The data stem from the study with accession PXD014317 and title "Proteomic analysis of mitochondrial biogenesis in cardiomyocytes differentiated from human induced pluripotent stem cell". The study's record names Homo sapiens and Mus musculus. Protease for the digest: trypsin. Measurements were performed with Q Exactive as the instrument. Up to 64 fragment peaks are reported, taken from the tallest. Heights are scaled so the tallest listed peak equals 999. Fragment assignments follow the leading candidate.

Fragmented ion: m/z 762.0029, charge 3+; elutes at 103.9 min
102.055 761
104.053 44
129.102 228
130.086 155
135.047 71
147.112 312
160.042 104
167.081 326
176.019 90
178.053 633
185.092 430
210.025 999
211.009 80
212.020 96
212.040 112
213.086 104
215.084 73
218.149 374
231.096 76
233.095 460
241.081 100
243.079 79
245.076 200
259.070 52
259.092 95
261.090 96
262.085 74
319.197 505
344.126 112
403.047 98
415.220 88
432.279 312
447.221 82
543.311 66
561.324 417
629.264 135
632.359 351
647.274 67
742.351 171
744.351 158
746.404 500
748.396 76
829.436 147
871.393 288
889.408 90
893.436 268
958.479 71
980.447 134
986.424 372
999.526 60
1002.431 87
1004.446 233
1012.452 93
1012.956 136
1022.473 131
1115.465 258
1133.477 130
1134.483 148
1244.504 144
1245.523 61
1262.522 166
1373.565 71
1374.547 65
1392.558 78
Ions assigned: 147.11 = y1+ +K | 218.15 = y2+ +A | 319.20 = y3+ +T | 432.28 = y4+ +L | 561.32 = y5+ +E | 632.36 = y6+ +A | 746.40 = y7+ +N | 893.44 = y8+ +M[Oxidation] | 447.22 = y8++ | 1022.47 = y9+ +E | 1012.45 = y17++ | 261.09 = b2+ +EM | 647.27 = b5+ +TER | 889.41 = b7+ +LE | 1004.45 = b8+ +D | 1133.48 = b9+ +E | 1262.52 = b10+ +E | 129.10 = y1-H2O+ | 130.09 = y1-NH3+ | 543.31 = y5-H2O+ | 829.44 = y8-CH4SO+ | 415.22 = y8-CH4SO++ | 958.48 = y9-CH4SO+ | 1134.48 = y10-NH3+ | 243.08 = b2-H2O+ | 344.13 = b3-H2O+ | 629.26 = b5-H2O+ | 742.35 = b6-H2O+ | 871.39 = b7-H2O+ | 986.42 = b8-H2O+ | 1115.47 = b9-H2O+ | 1244.50 = b10-H2O+ | 1373.57 = b11-H2O+ | 1374.55 = b11-NH3+ | 102.06 = a1+ | 233.10 = a2+ | 213.09 = internal TE-H2O | 231.10 = internal TE | 241.08 = internal EE-H2O | 245.08 = internal ED | 259.09 = internal EE | 262.09 = internal M[Oxidation]N | 104.05 = immonium M | 1012.96 = y17++ isotope
Leading candidate: EMTERLEDEEEM[Oxidation]NAELTAK (99%)
Modified residues: oxidation on M12
Formula: C91H150N24O40S2
Calculated monoisotopic mass: 2282.9883 Da
Precursor error: -0.6 ppm
Explained intensity: 70%
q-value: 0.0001